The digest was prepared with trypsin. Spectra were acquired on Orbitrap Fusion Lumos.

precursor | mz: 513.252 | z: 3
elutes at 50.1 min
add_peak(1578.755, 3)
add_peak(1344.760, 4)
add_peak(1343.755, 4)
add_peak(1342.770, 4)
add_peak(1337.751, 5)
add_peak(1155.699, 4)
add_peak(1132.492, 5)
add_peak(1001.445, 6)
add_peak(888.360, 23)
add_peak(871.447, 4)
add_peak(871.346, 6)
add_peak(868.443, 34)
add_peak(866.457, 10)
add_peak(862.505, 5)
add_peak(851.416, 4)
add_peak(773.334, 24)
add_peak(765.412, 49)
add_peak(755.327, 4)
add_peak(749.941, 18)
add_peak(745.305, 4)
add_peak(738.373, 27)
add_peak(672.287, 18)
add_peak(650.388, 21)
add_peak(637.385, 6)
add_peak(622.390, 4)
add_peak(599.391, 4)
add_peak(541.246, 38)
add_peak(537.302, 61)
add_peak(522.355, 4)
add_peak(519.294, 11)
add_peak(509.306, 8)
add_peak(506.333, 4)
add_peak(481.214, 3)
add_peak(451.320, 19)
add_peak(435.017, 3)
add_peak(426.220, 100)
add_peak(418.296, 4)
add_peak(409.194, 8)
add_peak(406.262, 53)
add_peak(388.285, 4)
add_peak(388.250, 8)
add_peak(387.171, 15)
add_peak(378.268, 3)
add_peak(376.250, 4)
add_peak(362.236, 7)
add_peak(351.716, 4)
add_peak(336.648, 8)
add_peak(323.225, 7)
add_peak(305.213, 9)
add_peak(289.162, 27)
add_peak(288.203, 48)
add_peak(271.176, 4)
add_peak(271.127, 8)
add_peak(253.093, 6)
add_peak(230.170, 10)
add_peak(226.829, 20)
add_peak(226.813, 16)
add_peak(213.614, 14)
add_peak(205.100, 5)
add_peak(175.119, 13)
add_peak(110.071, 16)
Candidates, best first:
  (tmtpro)-TMLDTMN(deam)HGGR - very strong, 99%
PTMs: a TMTpro tag on the N-terminus and deamidation on N7; Formula: C56[13C]7H105N17[15N]2O21S2; Matched intensity: 65%; Precursor neutral mass: 1536.734 Da
Ions assigned: 175.12 = y1, 289.16 = y3, 426.22 = y4, 213.61 = y4^2, 541.25 = y5, 271.13 = y5^2, 672.29 = y6, 336.65 = y6^2, 773.33 = y7, 387.17 = y7^2, 888.36 = y8, 1001.45 = y9, 1132.49 = y10, 406.26 = b1, 537.30 = b2, 650.39 = b3, 765.41 = b4, 866.46 = b5, 409.19 = y4-NH3, 205.10 = y4-NH3^2, 755.33 = y7-H2O, 519.29 = b2-H2O, 378.27 = a1, 509.31 = a2, 622.39 = a3, 253.09 = int(N(deam)H), 110.07 = imm. H, 305.21 = cleaved tag